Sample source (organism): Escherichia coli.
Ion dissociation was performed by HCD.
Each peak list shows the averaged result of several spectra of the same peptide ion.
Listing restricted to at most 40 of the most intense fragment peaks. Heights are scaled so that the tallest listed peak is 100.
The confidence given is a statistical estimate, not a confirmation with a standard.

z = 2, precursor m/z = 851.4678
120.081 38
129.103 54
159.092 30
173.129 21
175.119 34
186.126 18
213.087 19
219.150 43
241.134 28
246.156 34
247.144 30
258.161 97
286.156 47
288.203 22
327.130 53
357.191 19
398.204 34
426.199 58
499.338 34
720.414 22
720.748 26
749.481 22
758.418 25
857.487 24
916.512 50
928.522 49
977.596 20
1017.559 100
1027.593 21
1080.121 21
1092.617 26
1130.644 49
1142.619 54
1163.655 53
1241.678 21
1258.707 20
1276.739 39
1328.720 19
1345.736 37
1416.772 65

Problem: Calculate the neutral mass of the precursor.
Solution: 1700.921 Da, obtained as 2 × (m/z − 1.00728).

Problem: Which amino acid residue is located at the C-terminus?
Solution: Arginine, R.

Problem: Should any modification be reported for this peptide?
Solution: No, there is none to report.

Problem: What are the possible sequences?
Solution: PDNVIADLDIHPVKR
Estimated probability: 0.99
Close rivals: none found

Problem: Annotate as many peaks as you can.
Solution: 175.119 is y1 | 213.087 is b2 | 327.130 is b3 | 398.204 is a4 | 426.199 is b4 | 499.338 is y4 | 749.481 is y6 | 977.596 is y8 | 1092.617 is y9 | 1163.655 is y10 | 1276.739 is y11
Probably co-isolated: WVASQITGEVTLELR (2+, m/z 851.46): 286.156 is b2 | 288.203 is y2 | 357.191 is b3 | 916.512 is y8 | 1017.559 is y9 | 1130.644 is y10 | 1258.707 is y11 | 1345.736 is y12 | 1416.772 is y13